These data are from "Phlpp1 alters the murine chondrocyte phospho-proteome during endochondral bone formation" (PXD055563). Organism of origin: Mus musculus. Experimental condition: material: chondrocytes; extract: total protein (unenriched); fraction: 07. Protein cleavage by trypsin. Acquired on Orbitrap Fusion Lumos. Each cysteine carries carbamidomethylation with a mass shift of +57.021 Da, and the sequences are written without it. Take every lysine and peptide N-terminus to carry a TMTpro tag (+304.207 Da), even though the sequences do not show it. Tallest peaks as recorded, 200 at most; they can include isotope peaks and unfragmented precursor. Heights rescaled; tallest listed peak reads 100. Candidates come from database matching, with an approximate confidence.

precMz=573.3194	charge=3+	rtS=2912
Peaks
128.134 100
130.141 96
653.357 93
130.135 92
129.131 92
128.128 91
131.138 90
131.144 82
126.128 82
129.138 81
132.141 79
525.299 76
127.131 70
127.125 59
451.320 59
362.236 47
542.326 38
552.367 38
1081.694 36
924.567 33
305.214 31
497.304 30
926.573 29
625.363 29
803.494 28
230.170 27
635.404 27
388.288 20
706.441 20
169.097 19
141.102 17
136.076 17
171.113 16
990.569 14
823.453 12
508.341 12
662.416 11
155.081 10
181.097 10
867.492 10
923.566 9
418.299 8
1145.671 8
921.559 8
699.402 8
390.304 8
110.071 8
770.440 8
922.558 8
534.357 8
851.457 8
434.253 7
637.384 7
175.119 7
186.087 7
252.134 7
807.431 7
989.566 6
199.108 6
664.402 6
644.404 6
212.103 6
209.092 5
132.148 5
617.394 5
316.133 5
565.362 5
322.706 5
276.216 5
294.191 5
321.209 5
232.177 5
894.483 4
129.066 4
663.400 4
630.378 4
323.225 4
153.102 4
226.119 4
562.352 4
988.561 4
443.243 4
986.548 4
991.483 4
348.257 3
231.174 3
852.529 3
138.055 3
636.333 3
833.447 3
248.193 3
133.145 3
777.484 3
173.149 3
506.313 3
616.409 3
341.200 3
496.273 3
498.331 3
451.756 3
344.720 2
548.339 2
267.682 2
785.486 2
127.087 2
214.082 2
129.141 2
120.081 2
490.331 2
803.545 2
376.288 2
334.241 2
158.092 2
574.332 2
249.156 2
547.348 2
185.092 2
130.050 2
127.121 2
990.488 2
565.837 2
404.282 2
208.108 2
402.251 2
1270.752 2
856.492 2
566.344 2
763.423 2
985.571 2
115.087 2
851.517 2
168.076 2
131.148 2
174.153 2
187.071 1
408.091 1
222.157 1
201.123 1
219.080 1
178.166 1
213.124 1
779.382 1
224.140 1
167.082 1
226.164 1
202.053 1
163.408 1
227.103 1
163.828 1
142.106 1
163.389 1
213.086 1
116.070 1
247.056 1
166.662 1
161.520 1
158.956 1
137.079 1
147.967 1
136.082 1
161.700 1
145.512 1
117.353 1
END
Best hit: GYQPTPAM[+15.9949]TK
Match probability: 99%
Next best: nothing close
Modifications: oxidation on M8
Molecular formula: C64[13C]14H126N14[15N]4O22S
Monoisotopic mass: 1716.9366 Da
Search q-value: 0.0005
Taxon: Mus musculus
Residues the ladder does not order: P4-T5
Fragment matches:
126.13 → reporter ion
127.12 → reporter ion
127.13 → reporter ion
127.13 → reporter ion
128.13 → reporter ion
128.13 → reporter ion
129.13 → reporter ion
129.14 → reporter ion
129.14 → reporter ion
130.14 → reporter ion
130.14 → reporter ion
131.14 → reporter ion
131.14 → reporter ion
131.15 → reporter ion
132.14 → reporter ion
132.15 → reporter ion
133.15 → reporter ion
136.08 → Y immonium
137.08 → Y immonium isotope
226.16 → y1²⁺
267.68 → y2-H2O²⁺
305.21 → intact tag
316.13 → int(PAM[+15.9949])
334.24 → a1
341.20 → y3-H2O²⁺
362.24 → b1
402.25 → y5-CH4SO²⁺
434.25 → y5²⁺
451.32 → y1
497.30 → a2
525.30 → b2
534.36 → y2-H2O
552.37 → y2
625.36 → a3
635.40 → y3-CH4SO
636.33 → b3-NH3
653.36 → b3
699.40 → y3
706.44 → y4-CH4SO
770.44 → y4
803.49 → y5-CH4SO
833.45 → b5-H2O
851.46 → b5
867.49 → y5